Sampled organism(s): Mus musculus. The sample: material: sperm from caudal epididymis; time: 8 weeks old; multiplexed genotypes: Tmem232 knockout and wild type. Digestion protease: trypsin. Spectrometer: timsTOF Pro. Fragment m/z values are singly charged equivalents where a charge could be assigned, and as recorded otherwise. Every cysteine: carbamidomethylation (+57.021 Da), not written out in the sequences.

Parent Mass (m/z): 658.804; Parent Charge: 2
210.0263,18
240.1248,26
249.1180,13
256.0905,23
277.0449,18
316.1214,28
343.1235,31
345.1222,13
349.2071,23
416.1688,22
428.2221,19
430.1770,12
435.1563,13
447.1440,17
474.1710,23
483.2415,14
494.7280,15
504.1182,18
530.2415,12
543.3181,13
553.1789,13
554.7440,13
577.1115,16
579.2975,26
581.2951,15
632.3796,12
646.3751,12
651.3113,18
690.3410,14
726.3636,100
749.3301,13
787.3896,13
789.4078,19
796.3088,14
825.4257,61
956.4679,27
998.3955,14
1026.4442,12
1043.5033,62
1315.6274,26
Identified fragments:
- 256.0905: b3-H2O
- 343.1235: b4-H2O
- 349.2071: y3
- 579.2975: y5
- 726.3636: y6
- 825.4257: y7
- 956.4679: y8
- 1043.5033: y9
Peptide candidates:
#1 GSESMVFETTTK, probability 99%
PTMs: none; Chemical formula: C55H89N13O22S; Calculated mass: 1315.5966 Da; Backbone bonds with an ion: 6 of 11; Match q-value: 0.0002; Organism: Mus musculus; Measured neutral mass: 1315.593 Da; Residues whose order the peaks leave open: G1-E3, E8-T9, T10-K12